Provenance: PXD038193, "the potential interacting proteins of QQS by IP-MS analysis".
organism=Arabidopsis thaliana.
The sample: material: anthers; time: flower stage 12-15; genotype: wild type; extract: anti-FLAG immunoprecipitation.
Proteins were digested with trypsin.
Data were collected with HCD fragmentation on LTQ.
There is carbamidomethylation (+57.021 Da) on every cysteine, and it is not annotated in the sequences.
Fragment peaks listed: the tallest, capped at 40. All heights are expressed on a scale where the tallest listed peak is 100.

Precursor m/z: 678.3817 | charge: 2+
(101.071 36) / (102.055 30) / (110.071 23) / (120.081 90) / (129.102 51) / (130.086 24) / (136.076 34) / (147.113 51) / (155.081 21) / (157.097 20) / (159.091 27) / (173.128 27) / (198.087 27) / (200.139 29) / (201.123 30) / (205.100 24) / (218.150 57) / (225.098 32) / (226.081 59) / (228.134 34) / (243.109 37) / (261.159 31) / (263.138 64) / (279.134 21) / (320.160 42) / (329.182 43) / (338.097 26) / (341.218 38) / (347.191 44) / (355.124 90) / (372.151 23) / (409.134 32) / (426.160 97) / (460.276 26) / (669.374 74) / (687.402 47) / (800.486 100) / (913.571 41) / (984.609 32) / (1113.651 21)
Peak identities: 147.113 is y1, 218.150 is y2, 347.191 is y3, 460.276 is y4, 687.402 is y6, 800.486 is y7, 913.571 is y8, 984.609 is y9, 1113.651 is y10, 243.109 is b2, 372.151 is b3, 129.102 is y1-H2O, 130.086 is y1-NH3, 200.139 is y2-H2O, 201.123 is y2-NH3, 329.182 is y3-H2O, 225.098 is b2-H2O, 226.081 is b2-NH3, 355.124 is b3-NH3, 426.160 is b4-NH3, 101.071 is a1, 669.374 is parent-H2O++, 228.134 is internal LN, 341.218 is internal ILN, 102.055 is immonium E
Match: QNEAILNLIEAK
Estimated probability: 99%
Modifications: none | Backbone bonds with an ion: 9 of 11 | Neutral mass: 1354.749 Da | Residues whose order the peaks leave open: Q1-N2, N7-L8